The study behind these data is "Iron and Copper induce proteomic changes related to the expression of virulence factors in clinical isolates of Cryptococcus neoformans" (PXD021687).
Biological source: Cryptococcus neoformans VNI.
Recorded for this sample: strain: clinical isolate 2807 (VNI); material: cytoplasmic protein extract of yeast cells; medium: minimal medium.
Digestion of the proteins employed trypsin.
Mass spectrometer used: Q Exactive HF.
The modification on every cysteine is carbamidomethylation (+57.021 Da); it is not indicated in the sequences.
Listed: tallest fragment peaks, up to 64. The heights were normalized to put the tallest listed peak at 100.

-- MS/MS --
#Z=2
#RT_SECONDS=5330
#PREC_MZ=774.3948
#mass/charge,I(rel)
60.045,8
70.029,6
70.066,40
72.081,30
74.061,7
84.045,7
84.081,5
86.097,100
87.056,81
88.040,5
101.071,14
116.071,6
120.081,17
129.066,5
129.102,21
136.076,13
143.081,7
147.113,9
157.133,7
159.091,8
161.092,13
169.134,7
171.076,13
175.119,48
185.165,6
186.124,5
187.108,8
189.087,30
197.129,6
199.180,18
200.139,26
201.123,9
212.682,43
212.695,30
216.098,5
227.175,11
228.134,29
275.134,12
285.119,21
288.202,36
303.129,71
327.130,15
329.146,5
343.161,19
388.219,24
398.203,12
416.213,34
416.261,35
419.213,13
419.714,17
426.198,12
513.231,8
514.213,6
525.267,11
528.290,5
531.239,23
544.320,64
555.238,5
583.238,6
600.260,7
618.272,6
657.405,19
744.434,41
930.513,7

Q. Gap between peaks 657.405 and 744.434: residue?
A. That is a gap of 87.029, so it matches serine (S) (residue mass 87.032).

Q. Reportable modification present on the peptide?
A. No modification to report.

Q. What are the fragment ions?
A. y1 at 175.119; y2 at 288.202; y3 at 416.261; y4 at 544.320; y5 at 657.405; y6 at 744.434; y7 at 930.513; b2 at 189.087; b3 at 303.129; b4 at 416.213; b5 at 531.239; b6 at 618.272; b2-18 at 171.076; b3-18 at 285.119; b4-18 at 398.203; b5-18 at 513.231; b5-17 at 514.213; b6-18 at 600.260; a1 at 60.045; a2 at 161.092; a3 at 275.134; a4 at 388.219; internal NL-28 at 200.139; internal SI at 201.123; internal TN at 216.098; internal NL at 228.134; internal NLD at 343.161; imm. T at 74.061; imm. Q-17 at 84.045; imm. L/I at 86.097; imm. N at 87.056; imm. D at 88.040; imm. Q at 101.071; imm. W at 159.091

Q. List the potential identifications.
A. STNLDSWSIQQLR
Reliability: almost certain
Likely also present: GGDPVVCNAQDGSGYNNANFLTPPDGQAPR, charge 4, m/z 772.85; its peaks: b4 at 327.130; b5 at 426.198; b6 at 525.267; y5 at 528.290